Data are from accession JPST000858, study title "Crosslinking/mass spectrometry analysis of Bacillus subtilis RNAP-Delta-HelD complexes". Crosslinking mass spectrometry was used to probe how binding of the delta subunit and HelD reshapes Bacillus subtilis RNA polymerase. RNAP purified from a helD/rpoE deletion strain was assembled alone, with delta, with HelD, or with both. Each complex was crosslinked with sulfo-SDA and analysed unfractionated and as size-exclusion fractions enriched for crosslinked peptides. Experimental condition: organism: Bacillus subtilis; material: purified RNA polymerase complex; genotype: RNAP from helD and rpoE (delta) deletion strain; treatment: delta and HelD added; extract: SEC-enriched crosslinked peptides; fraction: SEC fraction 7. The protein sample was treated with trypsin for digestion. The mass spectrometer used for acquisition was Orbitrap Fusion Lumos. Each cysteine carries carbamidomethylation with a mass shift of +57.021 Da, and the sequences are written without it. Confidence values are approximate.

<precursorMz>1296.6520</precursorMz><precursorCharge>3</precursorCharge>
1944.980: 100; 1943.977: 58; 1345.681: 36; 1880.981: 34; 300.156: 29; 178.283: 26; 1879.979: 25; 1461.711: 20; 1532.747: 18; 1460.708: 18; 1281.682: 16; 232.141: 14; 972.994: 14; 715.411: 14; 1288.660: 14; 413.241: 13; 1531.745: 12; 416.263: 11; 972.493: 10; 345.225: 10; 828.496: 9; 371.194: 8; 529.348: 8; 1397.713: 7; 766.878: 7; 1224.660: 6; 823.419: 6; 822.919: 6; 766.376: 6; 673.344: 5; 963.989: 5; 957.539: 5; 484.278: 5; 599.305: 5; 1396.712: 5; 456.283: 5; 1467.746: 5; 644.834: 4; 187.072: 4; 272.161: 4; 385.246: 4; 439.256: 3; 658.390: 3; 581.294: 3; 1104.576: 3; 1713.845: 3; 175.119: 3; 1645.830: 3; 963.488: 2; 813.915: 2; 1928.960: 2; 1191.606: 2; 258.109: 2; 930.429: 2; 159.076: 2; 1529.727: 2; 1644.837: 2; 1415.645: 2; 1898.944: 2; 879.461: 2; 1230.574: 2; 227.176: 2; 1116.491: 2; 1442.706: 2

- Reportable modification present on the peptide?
  The answer is yes: oxidation on M27.

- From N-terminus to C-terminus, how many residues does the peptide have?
  36 residues.

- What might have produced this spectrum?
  {"TCYNQRPIVSVGNEVVKGEILADGPSM(ox)ELGELALGR": "very strong"}

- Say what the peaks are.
  175.119 is y1, 232.141 is y2, 345.225 is y3, 416.263 is y4, 529.348 is y5, 658.390 is y6, 715.411 is y7, 828.496 is y8, 957.539 is y9, 1104.576 is y10, 1191.606 is y11, 1288.660 is y12, 644.834 is y12^2+, 1345.681 is y13, 673.344 is y13^2+, 1460.708 is y14, 1531.745 is y15, 766.376 is y15^2+, 1644.837 is y16, 822.919 is y16^2+, 879.461 is y17^2+, 1943.977 is y19, 972.493 is y19^2+, 1224.660 is y12-64, 1281.682 is y13-64, 1396.712 is y14-64, 1442.706 is y14-18, 1467.746 is y15-64, 813.915 is y16-18^2+, 1879.979 is y19-64, 963.488 is y19-18^2+, 159.076 is GE-28 internal, 187.072 is GE internal, 227.176 is IL internal, 300.156 is GEI internal, 371.194 is GELA internal, 413.241 is GEIL internal, 456.283 is EVVK internal, 766.878 is y15^2+ isotope, 823.419 is y16^2+ isotope, 963.989 is y19-18^2+ isotope, 972.994 is y19^2+ isotope, 1397.713 is y14-64 isotope, 1461.711 is y14 isotope, 1532.747 is y15 isotope, 1645.830 is y16 isotope, 1880.981 is y19-64 isotope, 1944.980 is y19 isotope

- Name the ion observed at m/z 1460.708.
  m/z 1460.708 is labelled y14, which refers to the last 14 residues (DGPSMELGELALGR), charge 1+.

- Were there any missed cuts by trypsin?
  1 in total, after K17.

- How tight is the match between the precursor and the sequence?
  Referenced to the computed m/z of 1296.6592, the error is -5.5 ppm.

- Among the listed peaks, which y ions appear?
  y1, y2, y3, y4, y5, y6, y7, y8, y9, y10, y11, y12, y13, y14, y15, y16, y17 and y19.